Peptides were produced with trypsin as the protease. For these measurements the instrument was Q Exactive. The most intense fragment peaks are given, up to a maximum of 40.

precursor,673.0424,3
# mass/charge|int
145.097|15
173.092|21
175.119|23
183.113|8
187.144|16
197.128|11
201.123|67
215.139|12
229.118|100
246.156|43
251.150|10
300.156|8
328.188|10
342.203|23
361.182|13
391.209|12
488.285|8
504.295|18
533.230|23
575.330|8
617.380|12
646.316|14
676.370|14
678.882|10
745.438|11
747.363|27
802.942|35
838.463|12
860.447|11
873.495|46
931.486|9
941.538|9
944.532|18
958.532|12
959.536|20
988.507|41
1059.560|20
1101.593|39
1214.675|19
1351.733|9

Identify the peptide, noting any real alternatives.
VELAPGVHLLGAITIGDDAR, probability 99%

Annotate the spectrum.
m/z 175.119: y1
m/z 187.144: int IT-CO
m/z 197.128: int IT-H2O
m/z 201.123: a2
m/z 215.139: int IT
m/z 229.118: b2
m/z 246.156: y2
m/z 251.150: int HL
m/z 342.203: b3
m/z 361.182: y3
m/z 391.209: int PGVH
m/z 504.295: int PGVHL
m/z 533.230: y5
m/z 617.380: int PGVHLL
m/z 646.316: y6
m/z 676.370: y13²⁺
m/z 747.363: y7
m/z 802.942: y16²⁺
m/z 838.463: y17²⁺
m/z 860.447: y8
m/z 931.486: y9
m/z 988.507: y10
m/z 1101.593: y11
m/z 1214.675: y12
m/z 1351.733: y13

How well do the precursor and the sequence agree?
The error is +2.5 ppm, given a calculated m/z of 673.0407.

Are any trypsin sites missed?
None.

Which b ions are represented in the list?
b2 and b3.

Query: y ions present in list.
y1, y2, y3, y5, y6, y7, y8, y9, y10, y11, y12, y13, y16 and y17.